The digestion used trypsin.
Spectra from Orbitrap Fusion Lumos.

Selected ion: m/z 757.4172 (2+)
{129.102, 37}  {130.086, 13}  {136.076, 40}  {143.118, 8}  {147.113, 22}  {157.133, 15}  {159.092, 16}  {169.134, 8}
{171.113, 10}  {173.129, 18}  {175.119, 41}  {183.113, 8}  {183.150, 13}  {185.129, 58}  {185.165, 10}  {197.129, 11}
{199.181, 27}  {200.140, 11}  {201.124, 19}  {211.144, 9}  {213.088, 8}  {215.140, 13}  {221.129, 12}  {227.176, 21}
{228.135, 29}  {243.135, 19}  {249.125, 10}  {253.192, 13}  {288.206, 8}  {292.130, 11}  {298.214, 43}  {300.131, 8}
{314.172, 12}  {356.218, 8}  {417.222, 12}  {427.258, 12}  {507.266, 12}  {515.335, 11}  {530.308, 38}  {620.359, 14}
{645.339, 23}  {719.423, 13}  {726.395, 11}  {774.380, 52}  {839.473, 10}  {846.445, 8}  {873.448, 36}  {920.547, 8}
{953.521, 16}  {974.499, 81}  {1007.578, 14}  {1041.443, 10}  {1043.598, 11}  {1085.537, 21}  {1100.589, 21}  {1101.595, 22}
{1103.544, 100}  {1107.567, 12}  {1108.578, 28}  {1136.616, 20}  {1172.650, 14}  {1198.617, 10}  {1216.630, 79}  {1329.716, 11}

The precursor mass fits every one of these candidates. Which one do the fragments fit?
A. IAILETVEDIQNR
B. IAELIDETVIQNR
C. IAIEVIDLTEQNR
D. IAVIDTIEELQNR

A, namely IAILETVEDIQNR.

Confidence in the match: 99%
Fragment ions: 157.133 = a2+, 173.129 = int. TV-CO, 175.119 = y1+, 183.113 = int. TV-H2O, 185.129 = b2+, 199.181 = int. IL-CO, 201.124 = int. TV, 215.140 = int. LE-CO, 227.176 = int. IL, 243.135 = int. LE, 298.214 = b3+, 356.218 = int. ILE, 417.222 = y3+, 427.258 = int. AILE, 530.308 = y4+, 645.339 = y5+, 774.380 = y6+, 873.448 = y7+, 974.499 = y8+, 1085.537 = y9-H2O+, 1103.544 = y9+, 1198.617 = y10-H2O+, 1216.630 = y10+, 1329.716 = y11+